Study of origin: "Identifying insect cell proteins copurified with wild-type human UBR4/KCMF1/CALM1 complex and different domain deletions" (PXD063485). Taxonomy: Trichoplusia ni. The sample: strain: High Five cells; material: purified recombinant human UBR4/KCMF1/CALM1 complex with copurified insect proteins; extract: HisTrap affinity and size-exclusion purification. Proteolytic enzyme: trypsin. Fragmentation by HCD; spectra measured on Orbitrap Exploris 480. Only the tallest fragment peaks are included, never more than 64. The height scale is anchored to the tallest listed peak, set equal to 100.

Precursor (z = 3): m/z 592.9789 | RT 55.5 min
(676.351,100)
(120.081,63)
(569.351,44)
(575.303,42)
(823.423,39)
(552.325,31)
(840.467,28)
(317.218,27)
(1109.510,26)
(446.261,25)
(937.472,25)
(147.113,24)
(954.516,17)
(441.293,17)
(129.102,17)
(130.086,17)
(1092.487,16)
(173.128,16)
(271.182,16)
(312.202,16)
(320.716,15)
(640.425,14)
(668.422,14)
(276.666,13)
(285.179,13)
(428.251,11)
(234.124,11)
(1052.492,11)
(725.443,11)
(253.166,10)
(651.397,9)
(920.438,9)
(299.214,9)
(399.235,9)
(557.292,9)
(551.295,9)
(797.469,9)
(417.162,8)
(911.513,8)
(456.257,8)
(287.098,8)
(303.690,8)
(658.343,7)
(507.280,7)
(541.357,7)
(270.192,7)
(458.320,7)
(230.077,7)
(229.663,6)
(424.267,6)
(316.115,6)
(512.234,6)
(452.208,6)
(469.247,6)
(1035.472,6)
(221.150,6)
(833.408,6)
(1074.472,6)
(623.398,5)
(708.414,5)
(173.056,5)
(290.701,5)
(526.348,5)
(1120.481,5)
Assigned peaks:
120.081: Imm-F
129.102: y(1)-H2O
130.086: y(1)-NH3
147.113: y(1)
173.056: internal GD
221.150: b(3)(2+)
230.077: internal DN
253.166: b(2)-NH3
270.192: b(2)
276.666: b(4)-NH3(2+)
285.179: b(4)(2+)
287.098: internal GDN
316.115: internal EEG
317.218: y(3)
399.235: internal K(+43.01)QV
417.162: internal TEEG
424.267: b(3)-NH3
428.251: y(4)-H2O
441.293: b(3)
446.261: y(4)
456.257: internal K(+43.01)QVG
469.247: b(8)-NH3(2+)
541.357: a(4)
551.295: b(9)(2+)
552.325: b(4)-NH3
557.292: y(5)-H2O
569.351: b(4)
575.303: y(5)
640.425: a(5)
651.397: b(5)-NH3
658.343: y(6)-H2O
668.422: b(5)
676.351: y(6)
708.414: b(6)-NH3
725.443: b(6)
823.423: y(7)
840.467: b(7)
920.438: y(8)-NH3
954.516: b(8)
1035.472: y(9)-NH3
1052.492: y(9)
1092.487: y(10)-NH3
1109.510: y(10)
Proposed peptides:
1. LRK(+43.01)QVGDNFTEEGLK, 0.85
Formula: C76H125N23O26 | Explained intensity: 80% | Bonds covered: 12 of 14 | Neutral mass: 1775.915 Da